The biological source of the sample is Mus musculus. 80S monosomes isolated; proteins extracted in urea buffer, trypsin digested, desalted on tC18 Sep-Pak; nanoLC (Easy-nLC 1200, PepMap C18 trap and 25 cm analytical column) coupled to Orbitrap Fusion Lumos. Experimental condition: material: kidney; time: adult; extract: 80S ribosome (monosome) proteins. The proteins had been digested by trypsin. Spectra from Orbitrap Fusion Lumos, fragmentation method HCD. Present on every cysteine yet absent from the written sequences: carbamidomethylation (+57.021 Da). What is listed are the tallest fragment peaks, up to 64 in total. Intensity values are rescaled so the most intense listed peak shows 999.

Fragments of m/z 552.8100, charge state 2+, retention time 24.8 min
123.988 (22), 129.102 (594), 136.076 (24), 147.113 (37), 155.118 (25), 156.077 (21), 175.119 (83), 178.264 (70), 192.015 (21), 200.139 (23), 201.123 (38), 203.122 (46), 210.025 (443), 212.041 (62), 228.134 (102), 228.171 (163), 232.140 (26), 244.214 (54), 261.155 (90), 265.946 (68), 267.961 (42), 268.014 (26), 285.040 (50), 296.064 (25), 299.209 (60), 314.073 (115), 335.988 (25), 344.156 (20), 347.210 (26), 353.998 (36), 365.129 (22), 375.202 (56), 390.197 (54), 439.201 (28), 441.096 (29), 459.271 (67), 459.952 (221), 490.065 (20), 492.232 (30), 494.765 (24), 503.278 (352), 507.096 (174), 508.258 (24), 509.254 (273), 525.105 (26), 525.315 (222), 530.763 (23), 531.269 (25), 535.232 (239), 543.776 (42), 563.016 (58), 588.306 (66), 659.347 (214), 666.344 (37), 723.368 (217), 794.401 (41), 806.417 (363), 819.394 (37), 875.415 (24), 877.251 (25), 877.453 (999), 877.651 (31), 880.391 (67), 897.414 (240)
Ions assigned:
175.119  y1
228.171  b2
232.140  y2
299.209  b3
347.210  internal-KAF
459.271  y4
494.765  y9-NH3++
503.278  y9++
588.306  y5
659.347  y6
806.417  y7
877.453  y8
Suggested sequence: VKAFAENLGR (99%)
Mods: none
Formula: C49H81N15O14
Monoisotopic mass: 1103.6087 Da
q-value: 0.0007
Taxon: Mus musculus